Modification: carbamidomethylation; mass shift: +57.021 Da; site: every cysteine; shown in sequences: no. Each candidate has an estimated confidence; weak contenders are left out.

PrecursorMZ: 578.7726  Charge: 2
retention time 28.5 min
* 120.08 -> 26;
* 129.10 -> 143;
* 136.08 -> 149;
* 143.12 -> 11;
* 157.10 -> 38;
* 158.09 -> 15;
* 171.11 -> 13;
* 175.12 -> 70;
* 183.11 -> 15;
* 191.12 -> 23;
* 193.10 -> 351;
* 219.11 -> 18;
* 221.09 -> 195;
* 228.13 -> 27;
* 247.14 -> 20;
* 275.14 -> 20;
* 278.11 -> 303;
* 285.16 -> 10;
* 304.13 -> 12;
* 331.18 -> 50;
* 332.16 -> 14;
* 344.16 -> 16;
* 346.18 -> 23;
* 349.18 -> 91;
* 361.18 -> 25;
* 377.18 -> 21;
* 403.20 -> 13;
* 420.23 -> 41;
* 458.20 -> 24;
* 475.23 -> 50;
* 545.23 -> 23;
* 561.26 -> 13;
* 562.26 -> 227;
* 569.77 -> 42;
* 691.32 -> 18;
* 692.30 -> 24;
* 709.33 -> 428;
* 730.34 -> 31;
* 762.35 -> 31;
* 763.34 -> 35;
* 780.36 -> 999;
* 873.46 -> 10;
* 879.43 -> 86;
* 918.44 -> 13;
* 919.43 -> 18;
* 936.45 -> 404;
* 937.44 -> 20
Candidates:
1. GYGVAFSNGER - very high, 99%
Modifications: none; Mass error: -0.2 ppm; Matched intensity: 91%; Species: Mus musculus; Residues whose order the peaks leave open: G1-Y2, G9-E10
Ion assignments:
780.36	y7+
709.33	y6+
936.45	y9+
193.10	a2+
278.11	b3+
562.26	y5+
221.09	b2+
136.08	immonium Y
129.10	int. GV-CO
879.43	y8+
175.12	y1+
475.23	y4+
569.77	precursor-H2O++
157.10	int. GV
763.34	y7-NH3+
762.35	y7-H2O+
228.13	int. GVA
120.08	immonium F
361.18	y3+
458.20	y4-NH3+
692.30	y6-NH3+
545.23	y5-NH3+
191.12	int. AF-CO
377.18	b4+
219.11	int. AF
691.32	y6-H2O+
919.43	y9-NH3+
344.16	y3-NH3+
158.09	y1-NH3+
918.44	y9-H2O+
171.11	int. VA
143.12	int. VA-CO

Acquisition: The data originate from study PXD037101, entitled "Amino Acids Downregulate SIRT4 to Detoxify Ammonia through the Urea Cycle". Source organism: Mus musculus. Experimental condition: material: liver; extract: carbamyl-lysine peptide immunoenrichment. enzyme=trypsin. Spectra from Orbitrap Fusion Lumos, fragmentation method HCD.